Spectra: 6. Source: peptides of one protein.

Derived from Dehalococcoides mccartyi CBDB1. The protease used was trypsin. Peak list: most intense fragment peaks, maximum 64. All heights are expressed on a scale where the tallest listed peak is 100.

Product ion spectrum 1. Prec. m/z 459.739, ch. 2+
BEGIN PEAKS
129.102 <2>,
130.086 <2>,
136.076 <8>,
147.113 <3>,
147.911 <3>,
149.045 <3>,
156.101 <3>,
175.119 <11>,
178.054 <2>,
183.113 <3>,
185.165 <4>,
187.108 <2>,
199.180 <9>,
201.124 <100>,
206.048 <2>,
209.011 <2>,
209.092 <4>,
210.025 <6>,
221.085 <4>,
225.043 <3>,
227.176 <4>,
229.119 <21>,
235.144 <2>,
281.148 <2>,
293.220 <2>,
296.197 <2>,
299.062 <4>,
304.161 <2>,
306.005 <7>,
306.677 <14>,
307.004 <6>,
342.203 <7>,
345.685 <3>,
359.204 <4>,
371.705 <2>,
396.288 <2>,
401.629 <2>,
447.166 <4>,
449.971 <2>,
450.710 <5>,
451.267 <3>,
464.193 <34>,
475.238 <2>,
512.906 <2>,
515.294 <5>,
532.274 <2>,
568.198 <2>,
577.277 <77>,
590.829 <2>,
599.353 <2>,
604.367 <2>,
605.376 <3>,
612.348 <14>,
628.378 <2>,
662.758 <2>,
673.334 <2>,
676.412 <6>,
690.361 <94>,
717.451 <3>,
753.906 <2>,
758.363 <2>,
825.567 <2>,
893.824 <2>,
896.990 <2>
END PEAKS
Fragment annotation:
  175.12 y1
  304.16 y2
  464.19 y3
  577.28 y4
  690.36 y5
  345.69 y5++
  229.12 b2
  342.20 b3
  447.17 y3-NH3
  673.33 y5-NH3
  201.12 a2
  199.18 int. II-CO
  227.18 int. II
Top candidate: DIILC[+57.0215]ER - confident, 98%

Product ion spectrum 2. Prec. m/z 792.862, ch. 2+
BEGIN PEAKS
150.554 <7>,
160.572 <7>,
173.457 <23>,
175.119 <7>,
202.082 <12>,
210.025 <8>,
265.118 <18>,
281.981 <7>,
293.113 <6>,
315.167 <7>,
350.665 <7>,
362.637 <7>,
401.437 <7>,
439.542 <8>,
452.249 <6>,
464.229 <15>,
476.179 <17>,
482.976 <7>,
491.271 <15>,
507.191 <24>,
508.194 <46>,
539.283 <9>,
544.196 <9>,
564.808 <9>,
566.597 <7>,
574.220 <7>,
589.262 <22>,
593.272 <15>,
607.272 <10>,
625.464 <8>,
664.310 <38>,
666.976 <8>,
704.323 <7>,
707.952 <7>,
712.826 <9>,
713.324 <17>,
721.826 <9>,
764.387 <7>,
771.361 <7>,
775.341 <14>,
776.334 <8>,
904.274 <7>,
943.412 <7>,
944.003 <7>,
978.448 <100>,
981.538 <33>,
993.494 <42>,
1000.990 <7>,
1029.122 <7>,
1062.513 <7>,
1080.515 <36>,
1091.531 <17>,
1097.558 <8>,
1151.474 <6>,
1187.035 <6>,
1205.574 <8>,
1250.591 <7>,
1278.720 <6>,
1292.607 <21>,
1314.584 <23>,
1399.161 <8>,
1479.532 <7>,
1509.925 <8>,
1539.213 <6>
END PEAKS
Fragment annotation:
  175.12 y1
  464.23 y4
  593.27 y5
  664.31 y6
  978.45 y8
  1091.53 y9
  1205.57 y10
  1292.61 y11
  293.11 b2
  607.27 b5
  476.18 b4-H2O
  589.26 b5-H2O
  775.34 b6-H2O
  265.12 a2
  315.17 int. SNL
Top candidate: EYSNLWQAEGMTR - confident, 99%

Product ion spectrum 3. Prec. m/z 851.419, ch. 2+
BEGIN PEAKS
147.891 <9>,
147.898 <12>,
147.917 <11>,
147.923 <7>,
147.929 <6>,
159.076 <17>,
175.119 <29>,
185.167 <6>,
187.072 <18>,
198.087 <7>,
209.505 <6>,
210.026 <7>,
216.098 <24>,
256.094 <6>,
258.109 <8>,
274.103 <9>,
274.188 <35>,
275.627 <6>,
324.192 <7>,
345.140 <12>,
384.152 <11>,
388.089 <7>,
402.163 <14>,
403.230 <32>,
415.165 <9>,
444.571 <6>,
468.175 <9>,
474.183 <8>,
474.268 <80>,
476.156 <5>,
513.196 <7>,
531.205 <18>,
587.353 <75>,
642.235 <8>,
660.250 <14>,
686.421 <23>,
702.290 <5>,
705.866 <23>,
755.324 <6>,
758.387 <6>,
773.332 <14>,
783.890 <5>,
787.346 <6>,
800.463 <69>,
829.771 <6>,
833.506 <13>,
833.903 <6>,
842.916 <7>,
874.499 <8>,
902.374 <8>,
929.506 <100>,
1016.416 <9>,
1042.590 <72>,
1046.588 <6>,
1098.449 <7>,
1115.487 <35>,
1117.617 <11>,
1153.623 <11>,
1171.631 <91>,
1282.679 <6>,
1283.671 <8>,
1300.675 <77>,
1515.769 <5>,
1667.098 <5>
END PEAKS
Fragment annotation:
  175.12 y1
  274.19 y2
  403.23 y3
  474.27 y4
  587.35 y5
  686.42 y6
  800.46 y7
  929.51 y8
  1042.59 y9
  1171.63 y10
  1300.68 y11
  1515.77 y13
  758.39 y13++
  187.07 b2
  274.10 b3
  402.16 b4
  531.21 b5
  660.25 b6
  773.33 b7
  902.37 b8
  1016.42 b9
  1115.49 b10
  1153.62 y10-H2O
  705.87 y12-H2O++
  256.09 b3-H2O
  384.15 b4-H2O
  513.20 b5-H2O
  642.24 b6-H2O
  755.32 b7-H2O
  159.08 a2
  198.09 int. SQ-H2O
  216.10 int. SQ
  258.11 int. QE
  345.14 int. SQE
  474.18 int. SQEE
Top candidate: DASQEELENVIAEVR - confident, 99%

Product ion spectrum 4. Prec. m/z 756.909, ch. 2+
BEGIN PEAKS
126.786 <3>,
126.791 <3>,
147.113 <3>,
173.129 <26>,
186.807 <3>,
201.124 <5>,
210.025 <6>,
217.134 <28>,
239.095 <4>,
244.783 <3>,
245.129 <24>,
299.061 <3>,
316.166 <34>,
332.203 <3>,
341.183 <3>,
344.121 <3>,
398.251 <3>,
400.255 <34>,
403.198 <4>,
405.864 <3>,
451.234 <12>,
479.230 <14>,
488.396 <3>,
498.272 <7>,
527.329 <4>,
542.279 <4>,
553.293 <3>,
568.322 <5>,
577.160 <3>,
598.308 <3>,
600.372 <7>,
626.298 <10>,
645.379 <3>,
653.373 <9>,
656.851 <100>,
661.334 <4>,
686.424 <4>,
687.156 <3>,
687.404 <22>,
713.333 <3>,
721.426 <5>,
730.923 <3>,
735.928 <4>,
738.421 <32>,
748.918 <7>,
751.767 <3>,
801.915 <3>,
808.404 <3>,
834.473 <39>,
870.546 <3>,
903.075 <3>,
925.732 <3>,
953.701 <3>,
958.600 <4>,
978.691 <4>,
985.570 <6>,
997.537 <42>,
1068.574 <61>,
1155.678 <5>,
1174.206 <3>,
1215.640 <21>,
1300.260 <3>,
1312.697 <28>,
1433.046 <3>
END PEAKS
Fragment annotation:
  147.11 y1
  400.26 y4
  600.37 y6
  687.40 y7
  834.47 y8
  997.54 y9
  1068.57 y10
  1215.64 y11
  1312.70 y12
  656.85 y12++
  201.12 b2
  498.27 b5-H2O
  661.33 b6-H2O
  808.40 b7-H2O
  173.13 a2
  217.13 int. PF-CO
  245.13 int. PF
  316.17 int. PFA
  479.23 int. PFAY
  626.30 int. PFAYF
  713.33 int. PFAYFS
Top candidate: SIPFAYFSSLPGVK - confident, 99%

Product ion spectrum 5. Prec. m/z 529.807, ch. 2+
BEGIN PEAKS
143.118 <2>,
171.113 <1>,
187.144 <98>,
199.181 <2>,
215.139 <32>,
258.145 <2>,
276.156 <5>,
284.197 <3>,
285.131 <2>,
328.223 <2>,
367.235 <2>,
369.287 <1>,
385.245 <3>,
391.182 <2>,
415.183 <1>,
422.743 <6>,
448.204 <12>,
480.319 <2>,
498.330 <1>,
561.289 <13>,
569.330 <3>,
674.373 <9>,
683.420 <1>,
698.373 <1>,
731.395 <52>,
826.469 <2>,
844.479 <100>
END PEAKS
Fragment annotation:
  276.16 y2
  391.18 y3
  448.20 y4
  561.29 y5
  674.37 y6
  731.40 y7
  844.48 y8
  422.74 y8++
  215.14 b2
  328.22 b3
  385.25 b4
  498.33 b5
  258.15 y2-H2O
  826.47 y8-H2O
  367.24 b4-H2O
  480.32 b5-H2O
  187.14 a2
  143.12 int. IG-CO
  171.11 int. IG
  284.20 int. IIG
  415.18 int. IGDE
Top candidate: TIIGLIGDEK - confident, 99%

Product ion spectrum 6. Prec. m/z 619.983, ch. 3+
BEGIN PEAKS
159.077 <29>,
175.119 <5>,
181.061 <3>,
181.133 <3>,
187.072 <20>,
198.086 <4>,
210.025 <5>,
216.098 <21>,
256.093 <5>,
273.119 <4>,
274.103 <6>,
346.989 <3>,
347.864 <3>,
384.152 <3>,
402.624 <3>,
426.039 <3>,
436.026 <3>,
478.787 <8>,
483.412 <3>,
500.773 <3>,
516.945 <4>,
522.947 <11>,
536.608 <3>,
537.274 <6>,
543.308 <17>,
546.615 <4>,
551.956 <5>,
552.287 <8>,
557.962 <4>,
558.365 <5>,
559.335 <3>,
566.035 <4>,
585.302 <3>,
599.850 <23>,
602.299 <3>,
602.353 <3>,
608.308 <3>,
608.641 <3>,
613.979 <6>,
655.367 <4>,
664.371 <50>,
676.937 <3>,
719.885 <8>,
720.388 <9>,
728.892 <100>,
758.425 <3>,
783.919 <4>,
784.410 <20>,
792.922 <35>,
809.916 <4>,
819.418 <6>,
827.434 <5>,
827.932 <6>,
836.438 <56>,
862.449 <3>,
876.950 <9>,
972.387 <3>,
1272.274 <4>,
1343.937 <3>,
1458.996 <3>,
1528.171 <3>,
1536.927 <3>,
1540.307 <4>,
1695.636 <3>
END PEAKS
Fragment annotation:
  175.12 y1
  559.34 y4
  478.79 y8++
  543.31 y9++
  599.85 y10++
  664.37 y11++
  728.89 y12++
  792.92 y13++
  836.44 y14++
  557.96 y14+++
  187.07 b2
  274.10 b3
  655.37 y11-H2O++
  719.89 y12-H2O++
  783.92 y13-H2O++
  784.41 y13-NH3++
  827.43 y14-H2O++
  827.93 y14-NH3++
  256.09 b3-H2O
  384.15 b4-H2O
  159.08 a2
  613.98 precursor-H2O+++
  198.09 int. SQ-H2O
  216.10 int. SQ
  720.39 y12-H2O++ iso1
Top candidate: DASQEELENVIAEVRR - confident, 99%

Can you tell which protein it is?
Phospho-2-dehydro-3-deoxyheptonate aldolase (aroF, A0A916NUH4).

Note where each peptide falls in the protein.
DASQEELENVIAEVR (7-21), DASQEELENVIAEVRR (7-22), TIIGLIGDEK (36-45), SIPFAYFSSLPGVK (46-59), EYSNLWQAEGMTR (74-86), DIILCER (243-249).

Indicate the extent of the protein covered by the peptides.
60 out of 351 residues (17%).